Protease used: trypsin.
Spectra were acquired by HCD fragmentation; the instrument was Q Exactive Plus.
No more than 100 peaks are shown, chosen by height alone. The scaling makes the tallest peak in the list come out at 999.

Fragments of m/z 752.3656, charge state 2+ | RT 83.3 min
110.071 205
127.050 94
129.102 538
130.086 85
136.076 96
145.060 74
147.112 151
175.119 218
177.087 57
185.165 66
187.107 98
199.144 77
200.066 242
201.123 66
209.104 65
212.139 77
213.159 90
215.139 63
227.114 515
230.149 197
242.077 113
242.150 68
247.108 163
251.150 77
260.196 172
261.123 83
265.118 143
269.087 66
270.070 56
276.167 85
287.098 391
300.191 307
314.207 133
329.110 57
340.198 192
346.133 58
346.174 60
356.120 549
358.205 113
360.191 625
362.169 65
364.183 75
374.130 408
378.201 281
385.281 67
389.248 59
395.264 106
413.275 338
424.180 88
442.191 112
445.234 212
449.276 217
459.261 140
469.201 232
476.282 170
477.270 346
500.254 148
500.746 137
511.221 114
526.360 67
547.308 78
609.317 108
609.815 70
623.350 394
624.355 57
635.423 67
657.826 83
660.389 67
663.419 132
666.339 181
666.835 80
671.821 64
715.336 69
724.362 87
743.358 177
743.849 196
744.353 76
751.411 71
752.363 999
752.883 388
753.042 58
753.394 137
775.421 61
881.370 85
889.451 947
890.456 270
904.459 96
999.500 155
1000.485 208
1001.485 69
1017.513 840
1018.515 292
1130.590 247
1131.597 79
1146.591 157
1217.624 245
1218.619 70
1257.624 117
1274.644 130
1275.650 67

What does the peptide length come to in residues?
It contains 12 residues.

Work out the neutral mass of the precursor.
Subtract 1.00728 from the m/z and multiply the result by 2: 1502.717 Da.

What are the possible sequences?
(cam)-DNSIQHEFSLTR
Estimated confidence: good, 85%
Runners-up: D(cam)NSIQHEFSLTR - speculative, 5%
Positional isomers that this scan does not fully resolve.

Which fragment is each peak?
110.071 is imm(H) | 145.060 is a1 | 175.119 is y1 | 201.123 is internal-SI | 215.139 is internal-LT | 242.150 is internal-IQ | 269.087 is b2-H2O | 270.070 is b2-NH3 | 276.167 is y2 | 287.098 is b2 | 346.133 is a3 | 356.120 is b3-H2O | 374.130 is b3 | 389.248 is y3 | 445.234 is y7++ | 469.201 is b4-H2O | 476.282 is y4 | 500.254 is y8-H2O++ | 500.746 is y8-NH3++ | 609.317 is y10++ | 609.815 is y10++ iso1 | 623.350 is y5 | 624.355 is y5 iso1 | 657.826 is y11-NH3++ | 666.339 is y11++ | 666.835 is y11++ iso1 | 743.358 is prec-H2O++ | 743.849 is prec-NH3++ | 744.353 is prec-NH3++ iso1 | 752.363 is prec++ | 881.370 is b7 | 889.451 is y7 | 890.456 is y7 iso1 | 999.500 is y8-H2O | 1000.485 is y8-NH3 | 1001.485 is y8-NH3 iso1 | 1017.513 is y8 | 1018.515 is y8 iso1 | 1130.590 is y9 | 1131.597 is y9 iso1 | 1217.624 is y10 | 1218.619 is y10 iso1

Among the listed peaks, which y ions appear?
y1, y2, y3, y4, y5, y7, y8, y9, y10 and y11.

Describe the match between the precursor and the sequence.
From the calculated m/z, 752.3630, an error of +3.5 ppm follows.